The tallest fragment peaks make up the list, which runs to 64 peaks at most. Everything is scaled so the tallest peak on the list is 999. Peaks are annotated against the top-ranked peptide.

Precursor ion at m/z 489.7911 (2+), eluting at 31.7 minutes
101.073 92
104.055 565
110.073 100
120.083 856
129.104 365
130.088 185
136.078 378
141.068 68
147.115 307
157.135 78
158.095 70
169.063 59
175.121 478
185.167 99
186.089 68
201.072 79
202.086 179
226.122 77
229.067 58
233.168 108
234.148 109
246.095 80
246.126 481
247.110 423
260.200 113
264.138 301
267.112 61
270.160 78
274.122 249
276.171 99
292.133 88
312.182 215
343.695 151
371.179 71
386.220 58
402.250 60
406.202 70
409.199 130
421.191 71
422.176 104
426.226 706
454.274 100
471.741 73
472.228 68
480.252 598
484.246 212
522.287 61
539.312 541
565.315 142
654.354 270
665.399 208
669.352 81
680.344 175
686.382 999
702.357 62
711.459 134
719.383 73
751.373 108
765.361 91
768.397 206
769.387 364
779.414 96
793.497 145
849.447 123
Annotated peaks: y1 at 147.115, y2 at 260.200, y5 at 665.399, y6 at 793.497, y7^2 at 454.274, b2 at 186.089, b6 at 719.383, y1-18 at 129.104, y1-17 at 130.088, b2-17 at 169.063, b6-17 at 702.357, a2 at 158.095, immonium Y at 136.078
Top candidate: ANKYEIIK [90%]
Formula: C45H75N11O13 | Bonds covered: 5 of 7 | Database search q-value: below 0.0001 | Precursor neutral mass: 977.568 Da

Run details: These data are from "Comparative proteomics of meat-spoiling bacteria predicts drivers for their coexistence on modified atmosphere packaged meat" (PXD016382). Cleavage enzyme: trypsin. Fragmentation was carried out by HCD, with Q Exactive HF-X as the instrument.